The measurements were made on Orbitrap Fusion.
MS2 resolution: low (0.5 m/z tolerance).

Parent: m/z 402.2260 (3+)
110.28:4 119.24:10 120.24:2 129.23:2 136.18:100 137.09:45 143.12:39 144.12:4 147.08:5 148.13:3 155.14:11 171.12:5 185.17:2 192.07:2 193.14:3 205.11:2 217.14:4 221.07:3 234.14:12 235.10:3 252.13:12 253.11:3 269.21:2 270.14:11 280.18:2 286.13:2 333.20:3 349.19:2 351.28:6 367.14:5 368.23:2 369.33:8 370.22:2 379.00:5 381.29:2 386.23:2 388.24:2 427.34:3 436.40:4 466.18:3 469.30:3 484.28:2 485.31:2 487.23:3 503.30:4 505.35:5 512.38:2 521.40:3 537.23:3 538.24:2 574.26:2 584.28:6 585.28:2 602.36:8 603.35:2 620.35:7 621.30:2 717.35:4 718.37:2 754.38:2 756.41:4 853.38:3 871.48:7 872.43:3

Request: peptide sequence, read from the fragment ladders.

The 3+ precursor at m/z 402.2260 corresponds to a neutral mass of 1203.656 Da.

y ions, from the C-terminus, starting at water plus a proton (19.018):
y(n) 155.14: +136.12 = a gap of unknown composition
y(n) 270.14: +115.00 = D
y(n) 369.33: +99.19 = V
y(n) 505.35: +136.02 = a gap of unknown composition
y(n) 620.35: +115.00 = D
y(n) 756.41: +136.06 = a gap of unknown composition
y(n) 871.48: +115.07 = D
Beyond the last y ion, up to the whole peptide (MH+): 333.18 = possibly F + W, or M(+15.99) + W (order not shown)

Sequence with mass gaps: {333.18}D{136.06}D{136.02}VD{136.12}.

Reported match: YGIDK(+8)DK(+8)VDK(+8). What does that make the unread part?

333.18: YGI, 333.169 by calculation
136.06: K(+8), 136.109 by calculation
136.02: K(+8), 136.109 by calculation
136.12: K(+8), 136.109 by calculation
The whole peptide comes to 1203.656 Da, against 1203.656 measured.

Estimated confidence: 0.99
Fragment annotation:
136.18: imm Y
155.14: y1
193.14: a2
221.07: b2
252.13: y2-H2O
270.14: y2
369.33: y3
370.22: y3 M+1
436.40: y7++
505.35: y4
521.40: y9++
602.36: y5-H2O
620.35: y5
621.30: y5 M+1
756.41: y6
871.48: y7
872.43: y7 M+1